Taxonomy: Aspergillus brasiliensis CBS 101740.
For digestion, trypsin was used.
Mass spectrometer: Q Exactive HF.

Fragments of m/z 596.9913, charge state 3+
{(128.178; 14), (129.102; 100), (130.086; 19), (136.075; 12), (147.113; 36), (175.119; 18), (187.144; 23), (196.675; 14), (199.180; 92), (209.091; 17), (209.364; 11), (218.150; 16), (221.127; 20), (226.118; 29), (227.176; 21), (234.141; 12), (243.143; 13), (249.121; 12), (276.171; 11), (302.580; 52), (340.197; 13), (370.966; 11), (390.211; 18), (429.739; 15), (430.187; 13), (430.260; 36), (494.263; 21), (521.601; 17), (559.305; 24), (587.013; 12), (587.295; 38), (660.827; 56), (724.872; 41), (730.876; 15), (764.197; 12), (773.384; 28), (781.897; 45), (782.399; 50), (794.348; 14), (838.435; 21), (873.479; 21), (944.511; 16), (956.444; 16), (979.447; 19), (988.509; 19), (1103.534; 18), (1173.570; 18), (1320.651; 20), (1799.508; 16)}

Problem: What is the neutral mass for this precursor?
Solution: 1787.952 Da, the result of (m/z minus 1.00728) times 3.

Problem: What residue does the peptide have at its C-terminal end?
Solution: Lysine, i.e. K.

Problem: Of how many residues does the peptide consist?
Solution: Residues: 15.

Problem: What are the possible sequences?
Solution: LLNKFADEDRIQQAK (secure, 99%)

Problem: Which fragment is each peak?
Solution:
y1-H2O: 129.102
y1-NH3: 130.086
y1: 147.113
a2: 199.180
y2: 218.150
b2: 227.176
NK internal: 243.143
KF internal: 276.171
NKF internal: 390.211
y7^2: 429.739
y8^2: 494.263
y13^3: 521.601
y10^2: 587.295
y11^2: 660.827
y12^2: 724.872
y13-NH3^2: 773.384
y13^2: 781.897
y13^2 13C: 782.399
y14^2: 838.435
y10: 1173.570
y11: 1320.651